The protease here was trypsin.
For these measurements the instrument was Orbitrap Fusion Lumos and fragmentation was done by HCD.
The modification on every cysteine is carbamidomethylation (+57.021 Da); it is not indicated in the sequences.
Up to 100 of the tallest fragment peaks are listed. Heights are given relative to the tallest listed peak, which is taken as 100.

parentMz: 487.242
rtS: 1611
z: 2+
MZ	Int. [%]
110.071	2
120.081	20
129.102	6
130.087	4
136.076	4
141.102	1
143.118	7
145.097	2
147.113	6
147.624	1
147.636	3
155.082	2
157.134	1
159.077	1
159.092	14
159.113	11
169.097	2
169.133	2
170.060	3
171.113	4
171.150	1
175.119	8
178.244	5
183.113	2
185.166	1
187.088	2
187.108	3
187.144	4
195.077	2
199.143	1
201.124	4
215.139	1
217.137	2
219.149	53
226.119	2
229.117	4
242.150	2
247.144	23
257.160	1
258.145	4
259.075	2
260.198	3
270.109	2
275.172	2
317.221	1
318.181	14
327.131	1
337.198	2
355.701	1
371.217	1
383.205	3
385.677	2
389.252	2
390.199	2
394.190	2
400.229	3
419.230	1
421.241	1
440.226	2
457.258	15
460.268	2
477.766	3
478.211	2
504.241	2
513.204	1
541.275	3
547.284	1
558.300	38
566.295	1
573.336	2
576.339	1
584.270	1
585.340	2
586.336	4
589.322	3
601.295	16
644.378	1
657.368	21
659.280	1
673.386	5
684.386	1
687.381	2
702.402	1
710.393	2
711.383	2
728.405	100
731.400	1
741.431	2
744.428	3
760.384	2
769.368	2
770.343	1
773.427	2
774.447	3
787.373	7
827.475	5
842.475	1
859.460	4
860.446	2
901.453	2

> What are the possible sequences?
{"SVWPNDQK": "99%"}

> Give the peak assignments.
601.295 = y_5, 159.092 = W immonium, 159.113 = a_2, 787.373 = y_6, 129.102 = y_1-H2O, 147.113 = y_1, 130.087 = y_1-NH3, 258.145 = y_2-NH3, 187.108 = b_2, 275.172 = y_2, 394.190 = y_6++, 504.241 = y_4, 390.199 = y_3, 385.677 = y_6-NH3++, 169.097 = b_2-H2O, 769.368 = y_6-H2O, 584.270 = y_5-NH3, 257.160 = y_2-H2O, 770.343 = y_6-NH3
Likely also present: FVAVTGPQR [z=2] - 175.119 = y_1, 247.144 = b_2, 318.181 = b_3, 400.229 = y_3, 558.300 = y_5, 657.368 = y_6, 728.405 = y_7, 827.475 = y_8